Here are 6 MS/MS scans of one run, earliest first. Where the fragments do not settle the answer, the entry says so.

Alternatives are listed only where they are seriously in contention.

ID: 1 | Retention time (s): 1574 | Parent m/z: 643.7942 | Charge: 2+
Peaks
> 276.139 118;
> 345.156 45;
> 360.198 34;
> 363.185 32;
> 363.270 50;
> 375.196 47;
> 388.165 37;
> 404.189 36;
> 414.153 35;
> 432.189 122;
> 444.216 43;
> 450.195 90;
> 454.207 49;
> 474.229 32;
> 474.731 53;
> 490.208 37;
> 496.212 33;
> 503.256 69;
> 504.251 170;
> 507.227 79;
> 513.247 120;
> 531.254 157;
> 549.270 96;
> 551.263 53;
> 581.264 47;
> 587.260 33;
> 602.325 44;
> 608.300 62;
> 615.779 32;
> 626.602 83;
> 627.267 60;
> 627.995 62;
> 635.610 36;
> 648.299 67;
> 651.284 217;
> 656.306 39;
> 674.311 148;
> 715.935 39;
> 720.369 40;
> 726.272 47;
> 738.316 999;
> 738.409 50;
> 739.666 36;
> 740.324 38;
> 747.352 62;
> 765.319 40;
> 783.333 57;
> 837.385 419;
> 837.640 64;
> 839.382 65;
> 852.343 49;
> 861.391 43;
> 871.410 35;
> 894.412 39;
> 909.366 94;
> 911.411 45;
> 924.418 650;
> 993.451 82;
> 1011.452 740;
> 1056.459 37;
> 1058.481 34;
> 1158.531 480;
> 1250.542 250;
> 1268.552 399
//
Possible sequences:
1. GAFSSVSM(+15.99)SGGAGR (secure, 99%)
Calculated mass: 1285.5721 Da
Cleavages seen: 8 of 13
Protein: Keratin, type II cytoskeletal 4 (KRT4, P19013)
Stretches of unproven order: G1-A2, S9-G10, G11-R14
What each peak is: 360.198 y4 | 504.251 y6 | 651.284 y7 | 738.316 y8 | 837.385 y9 | 924.418 y10 | 1011.452 y11 | 1158.531 y12 | 276.139 b3 | 450.195 b5 | 549.270 b6 | 783.333 b8 | 454.207 y10-NH3^2+ | 993.451 y11-H2O | 345.156 b4-H2O | 432.189 b5-H2O | 531.254 b6-H2O | 765.319 b8-H2O | 852.343 b9-H2O | 909.366 b10-H2O

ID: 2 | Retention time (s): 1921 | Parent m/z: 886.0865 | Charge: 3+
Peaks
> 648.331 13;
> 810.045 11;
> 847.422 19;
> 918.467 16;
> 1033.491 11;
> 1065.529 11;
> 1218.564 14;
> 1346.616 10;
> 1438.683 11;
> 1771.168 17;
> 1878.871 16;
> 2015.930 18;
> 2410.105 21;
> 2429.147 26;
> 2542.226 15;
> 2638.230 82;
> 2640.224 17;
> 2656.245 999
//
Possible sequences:
1. LDQGNLHTSVSSAQGQDAAQSEEKR (probable, 90%)
Calculated mass: 2655.2485 Da
Cleavages seen: 10 of 24
Protein: Cornulin (CRNN, Q9UBG3)
Stretches of unproven order: L1-D2, Q3-L6, T8-V10, S11-A13, G15-Q16, A19-Q20, S21-R25
What each peak is: 648.331 y5 | 847.422 y7 | 918.467 y8 | 1033.491 y9 | 1218.564 y11 | 1346.616 y12 | 1878.871 y18 | 2015.930 y19 | 810.045 y23^3+ | 1065.529 b10 | 1438.683 b14 | 2410.105 y23-H2O | 2656.245 parent

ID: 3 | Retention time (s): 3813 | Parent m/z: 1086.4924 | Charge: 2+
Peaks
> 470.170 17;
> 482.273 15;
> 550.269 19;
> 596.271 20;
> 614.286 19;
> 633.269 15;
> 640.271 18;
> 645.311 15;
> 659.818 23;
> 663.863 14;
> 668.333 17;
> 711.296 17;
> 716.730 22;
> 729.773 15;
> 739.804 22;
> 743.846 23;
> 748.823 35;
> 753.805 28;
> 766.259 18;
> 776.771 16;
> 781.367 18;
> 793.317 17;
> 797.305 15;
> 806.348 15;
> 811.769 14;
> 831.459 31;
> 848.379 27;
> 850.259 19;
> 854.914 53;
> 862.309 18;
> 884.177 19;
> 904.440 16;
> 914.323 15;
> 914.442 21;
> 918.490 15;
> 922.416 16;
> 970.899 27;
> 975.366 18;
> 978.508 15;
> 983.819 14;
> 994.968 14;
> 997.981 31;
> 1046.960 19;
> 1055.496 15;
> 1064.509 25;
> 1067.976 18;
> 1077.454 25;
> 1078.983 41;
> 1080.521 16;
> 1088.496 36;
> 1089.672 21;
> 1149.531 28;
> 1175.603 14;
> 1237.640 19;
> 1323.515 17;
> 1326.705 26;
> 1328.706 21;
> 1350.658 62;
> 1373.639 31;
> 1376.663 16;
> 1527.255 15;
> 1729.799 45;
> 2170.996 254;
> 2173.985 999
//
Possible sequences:
1. QSSM(+15.99)TVM(+15.99)EAQESPLFNNVK (uncertain, 60%)
2. anything else (uncertain, 40%)
What each peak is: 831.459 y7 | 918.490 y8 | 1175.603 y10 | 797.305 b7 | 1323.515 b12-H2O

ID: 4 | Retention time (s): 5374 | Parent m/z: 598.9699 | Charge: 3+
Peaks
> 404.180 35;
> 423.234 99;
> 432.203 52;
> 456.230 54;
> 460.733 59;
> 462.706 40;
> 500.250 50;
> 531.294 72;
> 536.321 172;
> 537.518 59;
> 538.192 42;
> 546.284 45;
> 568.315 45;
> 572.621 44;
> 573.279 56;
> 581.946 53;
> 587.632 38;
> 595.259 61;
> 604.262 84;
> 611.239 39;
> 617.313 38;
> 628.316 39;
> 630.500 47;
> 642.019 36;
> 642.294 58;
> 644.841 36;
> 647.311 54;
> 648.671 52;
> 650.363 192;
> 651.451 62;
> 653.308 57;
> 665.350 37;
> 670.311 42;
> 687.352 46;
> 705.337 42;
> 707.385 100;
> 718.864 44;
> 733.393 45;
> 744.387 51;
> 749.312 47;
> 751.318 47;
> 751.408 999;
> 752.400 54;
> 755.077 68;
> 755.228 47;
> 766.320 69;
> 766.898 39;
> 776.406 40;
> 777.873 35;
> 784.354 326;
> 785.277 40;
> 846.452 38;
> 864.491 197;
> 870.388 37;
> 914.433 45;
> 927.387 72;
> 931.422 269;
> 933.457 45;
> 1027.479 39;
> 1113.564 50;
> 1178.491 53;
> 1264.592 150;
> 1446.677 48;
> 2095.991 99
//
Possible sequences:
1. KYYTNNFITNLTFR (secure, 99%)
Calculated mass: 1793.9101 Da
Cleavages seen: 7 of 13
Protein: Calcium-activated chloride channel regulator 2 (CLCA2, Q9UQC9)
Stretches of unproven order: K1-N5, T12-R14
What each peak is: 423.234 y3 | 536.321 y4 | 650.363 y5 | 751.408 y6 | 864.491 y7 | 670.311 b5 | 784.354 b6 | 931.422 b7 | 573.279 b9^2+ | 733.393 y6-H2O | 1027.479 b8-NH3

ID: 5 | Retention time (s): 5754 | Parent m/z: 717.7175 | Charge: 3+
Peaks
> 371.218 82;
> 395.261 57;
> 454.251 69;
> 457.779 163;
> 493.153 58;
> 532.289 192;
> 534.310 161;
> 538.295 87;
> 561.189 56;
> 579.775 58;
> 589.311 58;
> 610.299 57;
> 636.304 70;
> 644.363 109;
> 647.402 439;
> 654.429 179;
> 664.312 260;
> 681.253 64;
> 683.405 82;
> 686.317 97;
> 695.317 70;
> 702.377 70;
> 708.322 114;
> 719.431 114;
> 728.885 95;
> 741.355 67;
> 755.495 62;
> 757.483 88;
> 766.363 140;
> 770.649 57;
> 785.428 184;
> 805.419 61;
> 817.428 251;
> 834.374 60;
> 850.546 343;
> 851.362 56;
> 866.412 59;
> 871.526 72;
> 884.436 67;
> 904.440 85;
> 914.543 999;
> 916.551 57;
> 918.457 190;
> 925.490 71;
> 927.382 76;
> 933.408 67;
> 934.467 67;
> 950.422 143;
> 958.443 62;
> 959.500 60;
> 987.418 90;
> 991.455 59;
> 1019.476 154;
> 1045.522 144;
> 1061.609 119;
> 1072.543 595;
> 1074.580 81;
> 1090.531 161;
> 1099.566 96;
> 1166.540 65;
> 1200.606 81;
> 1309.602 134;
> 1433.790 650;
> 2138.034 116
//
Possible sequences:
1. TSTGKETVNATFPVAIVM(+15.99)LR (probable, 90%)
Calculated mass: 2150.1405 Da
Cleavages seen: 5 of 19
Protein: Deoxyribose-phosphate aldolase (DERA, Q9Y315)
Stretches of unproven order: T1-N9, A10-T11, P13-A15, V17-R20
What each peak is: 534.310 y4 | 647.402 y5 | 914.543 y8 | 457.779 y8^2+ | 1061.609 y9 | 918.457 b9 | 1090.531 b11 | 654.429 y6-CH4SO | 1072.543 b11-H2O | 610.299 b12-H2O^2+

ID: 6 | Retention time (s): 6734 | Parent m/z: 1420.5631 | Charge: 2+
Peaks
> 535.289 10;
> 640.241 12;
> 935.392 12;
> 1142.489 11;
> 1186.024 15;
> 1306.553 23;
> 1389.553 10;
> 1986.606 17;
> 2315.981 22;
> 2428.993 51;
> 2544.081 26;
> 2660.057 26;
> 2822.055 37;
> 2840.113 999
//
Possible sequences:
1. YRVDFQGM(+15.99)EYQGGDDEFFDLDDY (uncertain, 60%)
2. anything else (uncertain, 40%)
What each peak is: 640.241 y5 | 1142.489 b9 | 2428.993 b20 | 2660.057 y22-NH3 | 2840.113 parent

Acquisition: This sample is of Homo sapiens origin. Experimental condition: material: esophageal biopsy. Digestion protease: trypsin. Measurements were performed with timsTOF Pro 2 as the instrument.